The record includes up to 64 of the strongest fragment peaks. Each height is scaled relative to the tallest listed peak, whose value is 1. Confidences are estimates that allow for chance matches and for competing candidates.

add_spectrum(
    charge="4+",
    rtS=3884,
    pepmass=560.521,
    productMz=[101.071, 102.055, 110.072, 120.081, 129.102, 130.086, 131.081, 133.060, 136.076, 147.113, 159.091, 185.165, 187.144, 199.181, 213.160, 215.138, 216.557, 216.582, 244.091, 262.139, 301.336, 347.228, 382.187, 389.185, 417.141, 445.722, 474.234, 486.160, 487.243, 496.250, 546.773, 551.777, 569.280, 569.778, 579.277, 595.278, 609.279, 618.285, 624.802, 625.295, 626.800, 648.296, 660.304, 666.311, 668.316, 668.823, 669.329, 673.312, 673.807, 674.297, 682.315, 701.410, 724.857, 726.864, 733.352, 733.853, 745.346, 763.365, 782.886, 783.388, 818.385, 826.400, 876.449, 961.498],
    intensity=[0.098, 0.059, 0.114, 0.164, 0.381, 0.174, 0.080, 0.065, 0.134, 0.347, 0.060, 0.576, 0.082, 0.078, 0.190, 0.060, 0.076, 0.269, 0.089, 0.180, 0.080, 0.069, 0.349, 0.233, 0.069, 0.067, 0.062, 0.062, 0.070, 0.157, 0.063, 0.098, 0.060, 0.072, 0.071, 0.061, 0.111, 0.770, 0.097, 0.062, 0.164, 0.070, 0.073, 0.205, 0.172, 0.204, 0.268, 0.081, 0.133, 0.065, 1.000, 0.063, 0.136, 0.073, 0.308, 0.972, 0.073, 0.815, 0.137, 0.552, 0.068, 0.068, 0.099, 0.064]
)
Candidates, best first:
#1 DRRYADLTEDQLPSCESLK: almost certain
PTMs: none; Matched intensity: 49%; Backbone bonds with an ion: 10 of 18; Protein match: Phosphoglycerate mutase 1 (Pgam1, Q9DBJ1); Neutral mass: 2238.055 Da
Peak assignments:
| m/z | ion |
|---|---|
| 101.071 | imm. Q |
| 102.055 | imm. E |
| 129.102 | y1-H2O |
| 130.086 | y1-NH3 |
| 136.076 | imm. Y |
| 147.113 | y1 |
| 187.144 | int LT-CO |
| 215.138 | int LT |
| 244.091 | int DQ |
| 347.228 | y3 |
| 382.187 | y7(2+) |
| 389.185 | b6(2+) |
| 417.141 | int PSCE |
| 445.722 | b7(2+) |
| 487.243 | b8-H2O(2+) |
| 496.250 | b8(2+) |
| 579.277 | y5 |
| 609.279 | b10-H2O(2+) |
| 618.285 | b10(2+) |
| 648.296 | y6-H2O |
| 666.311 | y6 |
| 673.312 | b11-H2O(2+) |
| 673.807 | b11-NH3(2+) |
| 682.315 | b11(2+) |
| 763.365 | y7 |
| 876.449 | y8 |

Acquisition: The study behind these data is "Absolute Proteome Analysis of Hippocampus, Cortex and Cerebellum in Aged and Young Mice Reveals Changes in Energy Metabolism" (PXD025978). Species of origin: Mus musculus. Sample details: strain: C57BL/10J; extract: SDS lysate, MED FASP LysC and trypsin digest. Digest: trypsin. Recorded with HCD fragmentation (instrument: Q Exactive HF).